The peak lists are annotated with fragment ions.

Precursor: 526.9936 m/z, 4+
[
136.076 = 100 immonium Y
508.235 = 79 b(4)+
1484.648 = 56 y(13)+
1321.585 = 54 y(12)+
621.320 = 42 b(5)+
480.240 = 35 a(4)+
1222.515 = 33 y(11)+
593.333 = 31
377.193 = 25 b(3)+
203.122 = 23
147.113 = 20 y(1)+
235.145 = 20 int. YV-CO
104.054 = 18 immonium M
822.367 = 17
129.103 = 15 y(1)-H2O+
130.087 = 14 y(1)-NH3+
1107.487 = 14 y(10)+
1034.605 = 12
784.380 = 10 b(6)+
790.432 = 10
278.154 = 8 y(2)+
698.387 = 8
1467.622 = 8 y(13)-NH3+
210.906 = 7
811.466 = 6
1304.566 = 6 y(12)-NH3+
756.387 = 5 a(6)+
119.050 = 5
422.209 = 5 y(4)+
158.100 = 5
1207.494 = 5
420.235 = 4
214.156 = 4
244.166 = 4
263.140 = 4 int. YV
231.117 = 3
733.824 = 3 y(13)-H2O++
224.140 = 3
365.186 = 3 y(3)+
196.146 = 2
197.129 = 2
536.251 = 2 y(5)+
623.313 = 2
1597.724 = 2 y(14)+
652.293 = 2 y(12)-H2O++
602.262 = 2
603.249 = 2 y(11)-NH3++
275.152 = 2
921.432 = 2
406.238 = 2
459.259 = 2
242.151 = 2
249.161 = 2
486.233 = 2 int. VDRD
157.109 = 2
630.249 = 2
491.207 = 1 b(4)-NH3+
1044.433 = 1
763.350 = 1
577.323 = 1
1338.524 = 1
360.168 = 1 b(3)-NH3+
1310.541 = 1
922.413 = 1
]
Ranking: {"RYGMIYVDRDNEGNGSMK": "99%"}
Mods: none
Chemical formula: C87H137N27O30S2
Calculated monoisotopic mass: 2103.9466 Da
Explained intensity: 77%
Backbone bonds with an ion: 11 of 17
Protein's organism: Bacillus subtilis
Order not shown by the fragments: R1-G3, R9-G13

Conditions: Sampled organism(s): Bacillus subtilis subsp. subtilis str. 168. Sample details: strain: 168. The proteins underwent trypsin digestion. Mass spectrometer used: Q Exactive.